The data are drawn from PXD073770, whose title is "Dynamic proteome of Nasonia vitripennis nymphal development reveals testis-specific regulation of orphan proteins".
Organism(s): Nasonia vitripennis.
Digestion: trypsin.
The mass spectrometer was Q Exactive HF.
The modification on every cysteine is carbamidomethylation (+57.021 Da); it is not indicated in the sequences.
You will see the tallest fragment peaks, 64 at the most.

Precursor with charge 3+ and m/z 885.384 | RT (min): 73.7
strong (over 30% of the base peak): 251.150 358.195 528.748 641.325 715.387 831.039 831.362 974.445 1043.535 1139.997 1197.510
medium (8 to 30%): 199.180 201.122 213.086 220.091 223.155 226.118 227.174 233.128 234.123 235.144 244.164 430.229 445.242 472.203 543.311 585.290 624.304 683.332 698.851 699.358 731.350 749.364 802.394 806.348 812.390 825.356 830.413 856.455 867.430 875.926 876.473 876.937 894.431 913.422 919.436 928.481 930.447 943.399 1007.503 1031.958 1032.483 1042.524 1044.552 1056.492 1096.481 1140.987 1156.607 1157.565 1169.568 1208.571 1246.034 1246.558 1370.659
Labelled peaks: 715.387 y6, 358.195 y6^2, 830.413 y7 +N(+0.98), 683.332 y11^2, 894.431 y14^2 +QFF, 974.445 y15^2 +C, 1031.958 y16^2 +D, 1096.481 y17^2 +E, 1139.997 y18^2 +S, 1197.510 y19^2 +D, 1246.034 y20^2 +P, 233.128 a2
Peptide: YPDSEDCQFFYVCIN(+0.98)GETPRR
Match probability: 0.98
Modified residues: deamidation on N15
Elemental formula: C115H164N30O39S2
Share of listed intensity explained: 21%
Measured neutral mass: 2653.130 Da
Order taken from the database: Q8-F10, Y11-I14, G16-R21